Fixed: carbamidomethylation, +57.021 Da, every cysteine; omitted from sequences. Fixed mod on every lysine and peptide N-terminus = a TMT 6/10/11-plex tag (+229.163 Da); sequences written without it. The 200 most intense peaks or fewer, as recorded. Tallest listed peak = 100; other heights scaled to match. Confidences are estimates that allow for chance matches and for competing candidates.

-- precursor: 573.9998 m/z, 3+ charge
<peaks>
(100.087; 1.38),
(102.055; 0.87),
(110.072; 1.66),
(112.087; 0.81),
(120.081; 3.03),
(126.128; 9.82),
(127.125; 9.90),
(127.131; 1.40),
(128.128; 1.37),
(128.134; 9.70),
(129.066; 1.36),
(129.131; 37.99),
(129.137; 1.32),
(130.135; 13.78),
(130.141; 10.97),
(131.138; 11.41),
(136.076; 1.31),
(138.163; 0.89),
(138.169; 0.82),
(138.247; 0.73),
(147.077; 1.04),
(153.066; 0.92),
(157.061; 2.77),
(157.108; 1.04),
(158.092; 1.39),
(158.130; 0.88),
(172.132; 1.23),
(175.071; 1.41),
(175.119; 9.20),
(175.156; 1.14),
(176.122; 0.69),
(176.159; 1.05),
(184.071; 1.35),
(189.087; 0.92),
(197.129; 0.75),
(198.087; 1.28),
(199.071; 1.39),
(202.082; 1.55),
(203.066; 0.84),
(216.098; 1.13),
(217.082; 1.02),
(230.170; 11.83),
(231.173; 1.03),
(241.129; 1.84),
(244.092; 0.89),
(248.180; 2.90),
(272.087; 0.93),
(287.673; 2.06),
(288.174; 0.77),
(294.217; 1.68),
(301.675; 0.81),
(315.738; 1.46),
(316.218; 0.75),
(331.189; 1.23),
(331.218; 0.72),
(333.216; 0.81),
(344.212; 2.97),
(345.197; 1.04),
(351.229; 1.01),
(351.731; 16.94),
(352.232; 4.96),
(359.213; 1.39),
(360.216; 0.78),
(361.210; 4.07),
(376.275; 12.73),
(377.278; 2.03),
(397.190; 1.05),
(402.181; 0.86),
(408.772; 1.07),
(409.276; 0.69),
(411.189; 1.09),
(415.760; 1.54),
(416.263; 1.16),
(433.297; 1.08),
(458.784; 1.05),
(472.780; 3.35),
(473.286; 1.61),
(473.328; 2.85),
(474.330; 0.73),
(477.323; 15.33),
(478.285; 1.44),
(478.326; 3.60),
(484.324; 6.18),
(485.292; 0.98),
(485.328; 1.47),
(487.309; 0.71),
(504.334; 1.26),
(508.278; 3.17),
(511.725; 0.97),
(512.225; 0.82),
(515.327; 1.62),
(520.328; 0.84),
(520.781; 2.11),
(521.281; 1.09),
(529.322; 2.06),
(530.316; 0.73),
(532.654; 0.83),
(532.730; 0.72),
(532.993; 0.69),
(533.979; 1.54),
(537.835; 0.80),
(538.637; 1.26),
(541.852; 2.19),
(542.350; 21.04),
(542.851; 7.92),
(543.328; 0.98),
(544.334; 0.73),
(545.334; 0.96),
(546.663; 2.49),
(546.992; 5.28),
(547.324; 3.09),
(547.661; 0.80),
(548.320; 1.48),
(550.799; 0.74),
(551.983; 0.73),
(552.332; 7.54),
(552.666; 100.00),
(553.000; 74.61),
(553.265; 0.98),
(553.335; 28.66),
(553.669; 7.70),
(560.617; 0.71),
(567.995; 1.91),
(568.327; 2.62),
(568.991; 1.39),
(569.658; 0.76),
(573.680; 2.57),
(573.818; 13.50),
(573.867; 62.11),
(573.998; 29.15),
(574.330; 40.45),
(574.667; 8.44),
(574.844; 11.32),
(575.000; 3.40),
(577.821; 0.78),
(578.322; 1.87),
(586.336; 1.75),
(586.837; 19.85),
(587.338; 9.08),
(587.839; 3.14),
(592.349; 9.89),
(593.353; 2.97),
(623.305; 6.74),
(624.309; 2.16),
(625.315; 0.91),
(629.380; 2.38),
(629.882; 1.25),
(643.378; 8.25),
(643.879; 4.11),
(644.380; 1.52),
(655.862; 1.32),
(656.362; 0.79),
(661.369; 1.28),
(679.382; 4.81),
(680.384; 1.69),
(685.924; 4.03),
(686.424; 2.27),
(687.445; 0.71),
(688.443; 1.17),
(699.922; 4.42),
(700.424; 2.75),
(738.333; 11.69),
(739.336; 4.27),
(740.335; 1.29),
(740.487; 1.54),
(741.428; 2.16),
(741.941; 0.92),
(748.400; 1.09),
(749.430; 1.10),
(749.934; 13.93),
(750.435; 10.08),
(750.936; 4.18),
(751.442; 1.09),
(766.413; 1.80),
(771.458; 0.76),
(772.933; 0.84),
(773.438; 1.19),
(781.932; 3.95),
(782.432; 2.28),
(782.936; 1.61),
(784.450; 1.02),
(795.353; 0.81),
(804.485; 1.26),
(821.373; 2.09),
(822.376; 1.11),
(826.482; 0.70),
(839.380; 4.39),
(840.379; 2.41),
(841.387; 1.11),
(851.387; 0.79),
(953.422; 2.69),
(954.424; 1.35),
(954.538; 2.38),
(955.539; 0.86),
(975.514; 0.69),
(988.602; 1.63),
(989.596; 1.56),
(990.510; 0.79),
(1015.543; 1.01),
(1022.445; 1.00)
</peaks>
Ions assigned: y1 +R (175.119) | y4 +IIM(+15.99) (548.320) | b1^2+ +K (294.217) | b2^2+ +D (351.731) | b3^2+ +Q (415.760) | b4^2+ +N (472.780) | b5^2+ +L (529.322) | b6^2+ +D (586.837) | b7^2+ +I (643.378) | b8^2+ +I (699.922) | b9^2+ +M(+15.99) (773.438) | y1-18 (157.108) | y1-17 (158.092) | y2-17^2+ (153.066) | y4-64 (484.324) | y7-64 (826.482) | y8-64 (954.538) | b6-17^2+ (578.322) | precursor-64^3+ (552.666) | precursor-18^3+ (567.995) | precursor-17^3+ (568.327) | precursor^3+ (573.998) | Imm-R-17 (112.087) | tag ion (230.170) | reporter (126.128) | reporter (127.125) | reporter (127.131) | reporter (128.128) | reporter (128.134) | reporter (129.131) | reporter (129.137) | reporter (130.135) | reporter (130.141) | reporter (131.138) | y1 iso1 (176.122) | tag ion iso1 (231.173) | b2^2+ iso1 (352.232) | b3^2+ iso1 (416.263) | b4^2+ iso1 (473.286) | y4-64 iso1 (485.328) | precursor-64^3+ iso1 (553.000) | precursor-64^3+ iso2 (553.335) | precursor-64^3+ iso3 (553.669) | precursor^3+ iso1 (574.330) | precursor^3+ iso2 (574.667) | precursor^3+ iso3 (575.000) | b6^2+ iso1 (587.338) | b6^2+ iso2 (587.839) | b7^2+ iso1 (643.879) | b7^2+ iso2 (644.380) | b8^2+ iso1 (700.424) | y8-64 iso1 (955.539)
Sequences that fit:
1. KDQNLDIIM(+15.99)R [very strong]
Calculated monoisotopic mass: 1718.9755 Da
Error: +1.2 ppm
Share of listed intensity explained: 57%
Bonds covered: 9 of 9
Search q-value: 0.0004
Order not fixed by the main ion series: none
Probable co-eluting peptide: MFDDTNSSDTK/3 at m/z 573.62, with y1 (376.275) | y2 (477.323) | b2 (508.278) | y3 (592.349) | b3 (623.305) | y4 (679.382) | b4 (738.333) | y5 (766.413) | b5 (839.380) | b6 (953.422)

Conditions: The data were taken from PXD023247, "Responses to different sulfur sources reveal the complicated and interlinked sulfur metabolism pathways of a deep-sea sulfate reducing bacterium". The sample is from Oceanidesulfovibrio marinus. Experimental condition: run type: fraction series; strain: CS1; material: cells. The protein sample was treated with trypsin for digestion. Spectra from Q Exactive Plus, fragmentation method HCD.